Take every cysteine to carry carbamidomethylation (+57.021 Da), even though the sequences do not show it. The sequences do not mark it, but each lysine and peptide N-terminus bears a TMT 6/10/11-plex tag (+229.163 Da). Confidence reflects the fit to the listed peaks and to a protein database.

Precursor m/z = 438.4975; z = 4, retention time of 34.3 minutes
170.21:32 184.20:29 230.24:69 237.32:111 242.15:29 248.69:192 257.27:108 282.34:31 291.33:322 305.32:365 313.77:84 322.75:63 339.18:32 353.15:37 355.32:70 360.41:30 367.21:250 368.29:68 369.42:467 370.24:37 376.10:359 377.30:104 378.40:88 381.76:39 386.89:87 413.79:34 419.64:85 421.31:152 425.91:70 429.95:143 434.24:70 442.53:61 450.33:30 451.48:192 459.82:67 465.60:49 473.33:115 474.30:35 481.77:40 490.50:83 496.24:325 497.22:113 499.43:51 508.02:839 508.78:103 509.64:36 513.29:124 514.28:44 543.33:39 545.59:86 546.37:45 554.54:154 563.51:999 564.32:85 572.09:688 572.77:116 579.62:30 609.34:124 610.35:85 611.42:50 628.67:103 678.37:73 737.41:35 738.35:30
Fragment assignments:
y6^2: 508.02
y7^2: 572.09
b4^2: 369.42
b3^2: 305.32
y1: 376.10
b2: 496.24
b1: 367.21
b2^2: 248.69
y5^2: 451.48
b7^2: 554.54
b3: 609.34
y2: 513.29
b2+i: 497.22
y2^2: 257.27
y8^2: 628.67
y4^2: 386.89
b6^2: 490.50
b5^2: 425.91
b1+i: 368.29
y2+i: 514.28
b4: 737.41
Plausible peptides:
* HELQLEQMHK - 99%
Modifications: only the fixed ones; Elemental formula: C71[13C]8H129N19[15N]2O21S; Monoisotopic mass: 1749.9602 Da; Precursor error: +0.4 ppm; Matched intensity: 55%; Bonds covered: 9 of 9; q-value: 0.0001; Observed mass: 1749.961 Da; Order not fixed by the main ion series: none

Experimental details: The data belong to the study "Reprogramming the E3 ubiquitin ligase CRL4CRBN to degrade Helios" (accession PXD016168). The sample derives from Homo sapiens. Conditions of this sample: run type: fraction series; strain: Jurkat; material: cells; health: T-cell acute lymphoblastic leukemia cell line; time: 4 hours; tmt channels: vehicle (DMSO) x3, ALV1 1 µM, ALV2 1 µM; fraction: 6. Digest: trypsin. Tandem mass spectra were obtained on Orbitrap Fusion Lumos by means of CID fragmentation. Expect fragment mass errors of up to 0.5 m/z.